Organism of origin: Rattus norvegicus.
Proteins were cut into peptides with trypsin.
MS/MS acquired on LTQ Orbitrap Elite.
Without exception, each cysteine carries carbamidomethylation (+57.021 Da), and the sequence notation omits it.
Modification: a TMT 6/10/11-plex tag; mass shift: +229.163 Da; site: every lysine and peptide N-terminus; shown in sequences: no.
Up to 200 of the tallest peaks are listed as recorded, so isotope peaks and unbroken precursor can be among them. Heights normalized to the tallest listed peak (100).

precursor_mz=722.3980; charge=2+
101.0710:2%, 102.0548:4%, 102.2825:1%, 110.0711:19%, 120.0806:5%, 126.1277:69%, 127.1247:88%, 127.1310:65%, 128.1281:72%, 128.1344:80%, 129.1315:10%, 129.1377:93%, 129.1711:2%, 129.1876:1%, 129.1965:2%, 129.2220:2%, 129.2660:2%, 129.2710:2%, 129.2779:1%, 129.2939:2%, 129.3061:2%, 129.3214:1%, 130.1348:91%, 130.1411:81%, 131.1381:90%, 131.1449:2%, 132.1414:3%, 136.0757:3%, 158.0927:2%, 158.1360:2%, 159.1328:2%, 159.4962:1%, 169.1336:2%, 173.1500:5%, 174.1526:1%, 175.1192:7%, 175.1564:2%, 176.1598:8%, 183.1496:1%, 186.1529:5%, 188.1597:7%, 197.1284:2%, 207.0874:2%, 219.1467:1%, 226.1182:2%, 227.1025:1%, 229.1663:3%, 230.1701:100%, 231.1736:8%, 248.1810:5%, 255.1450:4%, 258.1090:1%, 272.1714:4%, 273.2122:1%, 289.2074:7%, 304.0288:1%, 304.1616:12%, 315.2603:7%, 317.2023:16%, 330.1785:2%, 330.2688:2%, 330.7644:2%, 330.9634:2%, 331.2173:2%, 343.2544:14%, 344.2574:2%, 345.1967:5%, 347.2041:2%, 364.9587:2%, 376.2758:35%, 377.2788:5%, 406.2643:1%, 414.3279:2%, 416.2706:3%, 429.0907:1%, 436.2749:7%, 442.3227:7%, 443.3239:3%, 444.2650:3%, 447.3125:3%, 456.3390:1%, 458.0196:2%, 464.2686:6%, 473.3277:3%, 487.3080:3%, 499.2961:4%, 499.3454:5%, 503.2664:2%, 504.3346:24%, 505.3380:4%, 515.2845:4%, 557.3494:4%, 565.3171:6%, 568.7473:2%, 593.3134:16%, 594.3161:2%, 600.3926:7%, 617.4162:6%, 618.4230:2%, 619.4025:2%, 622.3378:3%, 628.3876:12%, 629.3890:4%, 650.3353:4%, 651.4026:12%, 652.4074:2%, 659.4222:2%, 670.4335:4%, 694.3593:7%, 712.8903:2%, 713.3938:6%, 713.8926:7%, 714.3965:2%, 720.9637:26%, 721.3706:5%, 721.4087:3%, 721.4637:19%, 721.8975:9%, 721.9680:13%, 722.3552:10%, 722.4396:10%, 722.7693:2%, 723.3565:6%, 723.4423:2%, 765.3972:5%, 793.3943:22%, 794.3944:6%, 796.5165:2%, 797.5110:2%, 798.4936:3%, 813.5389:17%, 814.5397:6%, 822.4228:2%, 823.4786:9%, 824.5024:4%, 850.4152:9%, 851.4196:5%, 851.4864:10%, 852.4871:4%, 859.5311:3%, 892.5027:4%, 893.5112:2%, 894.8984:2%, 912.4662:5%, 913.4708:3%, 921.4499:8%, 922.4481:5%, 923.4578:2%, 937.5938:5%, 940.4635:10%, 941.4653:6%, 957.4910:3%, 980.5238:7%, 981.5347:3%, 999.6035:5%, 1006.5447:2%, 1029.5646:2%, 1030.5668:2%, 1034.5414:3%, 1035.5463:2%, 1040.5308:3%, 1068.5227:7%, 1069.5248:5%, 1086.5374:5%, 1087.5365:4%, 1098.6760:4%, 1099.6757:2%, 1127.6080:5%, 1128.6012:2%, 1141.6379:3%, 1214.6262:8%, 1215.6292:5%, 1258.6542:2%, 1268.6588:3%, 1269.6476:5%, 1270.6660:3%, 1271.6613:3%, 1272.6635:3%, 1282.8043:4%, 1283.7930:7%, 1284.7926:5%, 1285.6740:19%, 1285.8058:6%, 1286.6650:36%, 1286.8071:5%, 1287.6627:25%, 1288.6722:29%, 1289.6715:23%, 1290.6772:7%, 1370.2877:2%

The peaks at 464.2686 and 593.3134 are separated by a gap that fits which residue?
Gap 129.0448: glutamate (E), residue mass 129.0426.

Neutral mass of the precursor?
With 1.00728 as the proton mass, (m/z − 1.00728) × 2 = 1442.781 Da.

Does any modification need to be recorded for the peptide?
No, none.

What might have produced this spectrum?
SFEEAFQK [very high]

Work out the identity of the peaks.
| m/z | ion |
|---|---|
| 230.1701 | tag ion |
| 129.1377 | tag reporter |
| 130.1348 | tag reporter |
| 131.1381 | tag reporter |
| 127.1247 | tag reporter |
| 130.1411 | tag reporter |
| 128.1344 | tag reporter |
| 128.1281 | tag reporter |
| 126.1277 | tag reporter |
| 127.1310 | tag reporter |
| 376.2758 | y(1) |
| 504.3346 | y(2) |
| 793.3943 | b(5) |
| 317.2023 | b(1) |
| 593.3134 | b(3) |
| 651.4026 | y(3) |
| 129.1315 | tag reporter |
| 940.4635 | b(6) |
| 851.4864 | y(5) |
| 231.1736 | tag ion M+1 |
| 289.2074 | a(1) |
| 436.2749 | a(2) |
| 1068.5227 | b(7) |
| 980.5238 | y(6) |
| 713.8926 | precursor-NH3^2 |
| 565.3171 | a(3) |
| 941.4653 | b(6) M+1 |
| 464.2686 | b(2) |
| 794.3944 | b(5) M+1 |
| 713.3938 | precursor-H2O^2 |
| 912.4662 | a(6) |
| 120.0806 | immonium F |
| 1069.5248 | b(7) M+1 |
| 377.2788 | y(1) M+1 |
| 765.3972 | a(5) |
| 102.0548 | immonium E |
| 852.4871 | y(5) M+1 |
| 505.3380 | y(2) M+1 |
| 981.5347 | y(6) M+1 |
| 487.3080 | y(2)-NH3 |
| 1040.5308 | a(7) |
| 913.4708 | a(6) M+1 |
| 132.1414 | tag reporter M+1 |
| 594.3161 | b(3) M+1 |
| 714.3965 | precursor-NH3^2 M+1 |
| 101.0710 | immonium Q |
| 652.4074 | y(3) M+1 |
| 131.1449 | tag reporter |

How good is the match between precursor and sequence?
The calculated m/z is 722.3978, so the error is +0.2 ppm.